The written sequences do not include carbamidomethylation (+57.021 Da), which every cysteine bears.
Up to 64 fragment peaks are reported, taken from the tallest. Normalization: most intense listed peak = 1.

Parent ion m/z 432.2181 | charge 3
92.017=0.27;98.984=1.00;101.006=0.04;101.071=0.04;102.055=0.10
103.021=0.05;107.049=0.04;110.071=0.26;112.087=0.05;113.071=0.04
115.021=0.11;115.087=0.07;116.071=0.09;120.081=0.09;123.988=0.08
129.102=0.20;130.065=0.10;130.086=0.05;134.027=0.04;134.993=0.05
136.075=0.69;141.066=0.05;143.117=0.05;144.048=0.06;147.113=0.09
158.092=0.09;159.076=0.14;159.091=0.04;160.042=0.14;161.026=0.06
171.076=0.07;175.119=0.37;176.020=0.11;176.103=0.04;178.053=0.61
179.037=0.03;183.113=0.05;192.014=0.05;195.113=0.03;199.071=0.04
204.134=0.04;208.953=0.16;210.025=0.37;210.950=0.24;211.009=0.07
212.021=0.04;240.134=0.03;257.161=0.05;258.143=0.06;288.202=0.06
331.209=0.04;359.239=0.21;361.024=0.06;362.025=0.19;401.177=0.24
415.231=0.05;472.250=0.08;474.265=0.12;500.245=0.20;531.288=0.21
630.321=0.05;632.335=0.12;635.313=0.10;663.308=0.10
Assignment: ERDVYTGDALR (prob. 0.99)
Explained intensity: 32%; Bonds covered: 8 of 10; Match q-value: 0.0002; Species: Homo sapiens
Peaks accounted for: 102.055 a1; 112.087 Imm-R-NH3; 136.075 Imm-Y; 158.092 y1-NH3; 175.119 y1; 288.202 y2; 359.239 y3; 401.177 b3; 472.250 a4; 474.265 y4; 500.245 b4; 531.288 y5; 632.335 y6; 635.313 a5; 663.308 b5

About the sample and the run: Sample species: Homo sapiens. Recorded for this sample: material: eccrine sweat; clinical group: healthy. Proteins were digested with trypsin. Acquisition was done on Q Exactive Plus. Multiply charged fragments may be listed at their singly charged m/z, since the data were charge-deconvoluted.